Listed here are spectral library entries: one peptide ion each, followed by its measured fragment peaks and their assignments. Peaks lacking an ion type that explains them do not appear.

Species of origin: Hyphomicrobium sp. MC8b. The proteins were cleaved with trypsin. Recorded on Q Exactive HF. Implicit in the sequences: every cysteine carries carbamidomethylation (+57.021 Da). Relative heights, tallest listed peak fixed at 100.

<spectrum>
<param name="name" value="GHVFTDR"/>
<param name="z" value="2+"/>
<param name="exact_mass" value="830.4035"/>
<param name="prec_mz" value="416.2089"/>
<MZ>72.081 74.061 110.072 112.087 120.081 158.093 167.093 175.119 195.088 217.082 219.149 247.145 273.119 276.144 290.143 294.155 374.168 391.193 520.251 521.234 538.262 637.331</MZ>
<rel_int>8 2 26 8 10 16 50 74 100 3 6 6 10 3 2 7 6 6 2 5 27 25</rel_int>
<label>"V immonium" "T immonium" "H immonium" "R-NH3 immonium" "F immonium" "y1-NH3+" "a2+" "y1+" "b2+" "TD internal" "VF-CO internal" "VF internal" "y2-NH3+" "b3-H2O+" "y2+" "b3+" "y3-NH3+" "y3+" "y4-H2O+" "y4-NH3+" "y4+" "y5+"</label>
</spectrum>
Confidence: confident

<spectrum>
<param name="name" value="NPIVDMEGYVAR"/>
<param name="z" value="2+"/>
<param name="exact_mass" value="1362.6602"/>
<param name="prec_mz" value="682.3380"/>
<MZ>104.053 112.087 136.076 158.092 175.118 183.149 184.108 185.165 195.076 211.144 212.103 213.161 215.102 246.156 307.176 308.160 320.159 325.186 345.224 407.227 424.253 508.291 565.310 676.343 694.359 825.393 940.417 1021.482 1039.487 1152.577</MZ>
<rel_int>4 3 19 3 32 29 11 6 24 17 24 3 3 6 16 65 3 48 3 3 3 4 48 4 20 72 95 4 100 24</rel_int>
<label>"M immonium" "R-NH3 immonium" "Y immonium" "y1-NH3+" "y1+" "PI-CO internal" "a2+" "IV-CO internal" "b2-NH3+" "PI internal" "b2+" "IV internal" "VD internal" "y2+" "b3-H2O+" "b3-NH3+" "GYV internal" "b3+" "y3+" "b4-NH3+" "b4+" "y4+" "y5+" "y6-H2O+" "y6+" "y7+" "y8+" "y9-H2O+" "y9+" "y10+"</label>
</spectrum>
Confidence: confident

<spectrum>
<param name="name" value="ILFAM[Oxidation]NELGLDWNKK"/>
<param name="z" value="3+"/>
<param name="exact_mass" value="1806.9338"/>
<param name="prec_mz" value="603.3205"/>
<MZ>129.102 130.087 147.113 159.091 171.112 191.118 199.181 219.112 227.176 233.166 243.145 244.094 261.158 262.085 274.118 275.207 302.115 389.250 391.125 575.329 673.332 682.338 690.365 803.430 860.465 973.544 1102.580 1199.616 1216.620</MZ>
<rel_int>81 8 26 31 7 11 100 18 39 9 9 7 8 11 8 9 10 27 7 43 7 6 22 9 79 38 7 7 22</rel_int>
<label>"y1-H2O+" "y1-NH3+" "y1+" "W immonium" "LG internal" "FA-CO internal" "a2+" "FA internal" "b2+" "LF-CO internal" "NK internal" "NE internal" "LF internal" "M[Oxidation]N internal" "DW-CO internal" "y2+" "DW internal" "y3+" "M[Oxidation]NE internal" "y4+" "y5-NH3+" "y11++" "y5+" "y6+" "y7+" "y8+" "y9+" "y10-NH3+" "y10+"</label>
</spectrum>
Confidence: confident